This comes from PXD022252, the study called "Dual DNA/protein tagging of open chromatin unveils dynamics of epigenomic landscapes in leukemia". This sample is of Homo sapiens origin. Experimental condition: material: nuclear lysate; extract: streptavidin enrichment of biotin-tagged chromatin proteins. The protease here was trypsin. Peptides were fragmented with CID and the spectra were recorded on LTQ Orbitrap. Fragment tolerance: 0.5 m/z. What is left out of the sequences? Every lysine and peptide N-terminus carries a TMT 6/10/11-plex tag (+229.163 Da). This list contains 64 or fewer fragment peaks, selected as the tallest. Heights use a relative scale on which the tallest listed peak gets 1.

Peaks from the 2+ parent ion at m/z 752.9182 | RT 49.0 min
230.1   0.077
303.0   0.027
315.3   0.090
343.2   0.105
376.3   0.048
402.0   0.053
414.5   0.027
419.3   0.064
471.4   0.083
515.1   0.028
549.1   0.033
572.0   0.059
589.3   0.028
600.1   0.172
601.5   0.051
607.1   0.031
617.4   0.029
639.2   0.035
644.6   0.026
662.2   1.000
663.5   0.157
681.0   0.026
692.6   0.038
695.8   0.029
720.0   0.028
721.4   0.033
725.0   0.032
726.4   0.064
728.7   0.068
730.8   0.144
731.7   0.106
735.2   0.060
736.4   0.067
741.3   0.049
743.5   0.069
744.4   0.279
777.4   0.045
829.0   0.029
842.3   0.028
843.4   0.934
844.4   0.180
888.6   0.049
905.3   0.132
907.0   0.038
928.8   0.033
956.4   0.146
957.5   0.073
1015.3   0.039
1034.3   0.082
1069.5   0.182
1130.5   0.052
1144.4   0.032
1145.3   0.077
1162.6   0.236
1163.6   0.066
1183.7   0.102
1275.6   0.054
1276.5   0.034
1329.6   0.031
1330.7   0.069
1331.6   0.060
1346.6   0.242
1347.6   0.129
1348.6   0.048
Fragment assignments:
549.1 y4
662.2 y5
777.4 y6
905.3 y7
1034.3 y8
1162.6 y9
343.2 b1
471.4 b2
600.1 b3
843.4 b5
956.4 b6
1069.5 b7
1183.7 b8
1330.7 b9
1144.4 y9-H2O
315.3 a1
844.4 b5 iso1
957.5 b6 iso1
1163.6 y9 iso1
1331.6 b9 iso1
ID: IQEQDIINFR
Confidence: 0.99
Mods: only the fixed ones
Monoisotopic mass: 1503.8248 Da
Intensity explained: 58%
Backbone bonds with an ion: 9 of 9
Source protein: E3 ubiquitin-protein ligase Topors (TOPORS, Q9NS56)
Location: 250-259
Taxon: Homo sapiens